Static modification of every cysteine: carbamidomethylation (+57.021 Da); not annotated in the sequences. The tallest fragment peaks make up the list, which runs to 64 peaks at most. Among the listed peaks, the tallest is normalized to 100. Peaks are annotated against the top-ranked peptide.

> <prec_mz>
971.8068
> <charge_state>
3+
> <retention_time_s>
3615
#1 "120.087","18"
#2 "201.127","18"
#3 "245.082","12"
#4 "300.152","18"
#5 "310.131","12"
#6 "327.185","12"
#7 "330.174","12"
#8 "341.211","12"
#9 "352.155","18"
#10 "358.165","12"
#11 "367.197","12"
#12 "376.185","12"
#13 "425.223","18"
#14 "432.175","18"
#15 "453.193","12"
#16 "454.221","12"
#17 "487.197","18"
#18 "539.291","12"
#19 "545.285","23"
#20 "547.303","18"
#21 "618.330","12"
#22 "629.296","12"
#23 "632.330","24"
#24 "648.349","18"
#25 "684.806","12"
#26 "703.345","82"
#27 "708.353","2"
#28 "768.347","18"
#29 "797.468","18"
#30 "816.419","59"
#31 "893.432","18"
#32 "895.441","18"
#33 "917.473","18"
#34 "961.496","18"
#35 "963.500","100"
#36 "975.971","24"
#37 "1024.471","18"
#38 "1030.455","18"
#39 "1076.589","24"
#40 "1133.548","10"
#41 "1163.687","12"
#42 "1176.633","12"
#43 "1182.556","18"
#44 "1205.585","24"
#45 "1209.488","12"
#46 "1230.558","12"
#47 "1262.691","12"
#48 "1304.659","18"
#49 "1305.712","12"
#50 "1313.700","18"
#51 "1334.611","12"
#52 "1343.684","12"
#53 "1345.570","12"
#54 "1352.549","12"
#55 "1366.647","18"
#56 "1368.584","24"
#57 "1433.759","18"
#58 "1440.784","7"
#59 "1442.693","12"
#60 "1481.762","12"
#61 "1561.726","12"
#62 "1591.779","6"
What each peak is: y4 at 545.285, y6 +AS at 703.345, y7 +I at 816.419, y8 +F at 963.500, y9 +L at 1076.589, y12 +NGG at 1304.659, b3 +DLE at 358.165, b4 +E at 487.197, b9 at 1024.471, b12 +TGW at 1368.584, b12++ at 684.806, b18++ at 975.971, y13-NH3++ at 708.353, y22-NH3++ at 1205.585, a2 at 201.127
Rank 1: DLEEETGLHTGWIQNGGLFIASNQQR
Probability correct: 90%
Monoisotopic mass: 2912.4053 Da | Measured neutral mass: 2912.399 Da | Stretches of unproven order: D1-E3, E5-H9, T10-W12, I13-Q14, N15-G17, A21-S22, N23-R26

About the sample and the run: The peptides result from digestion with trypsin.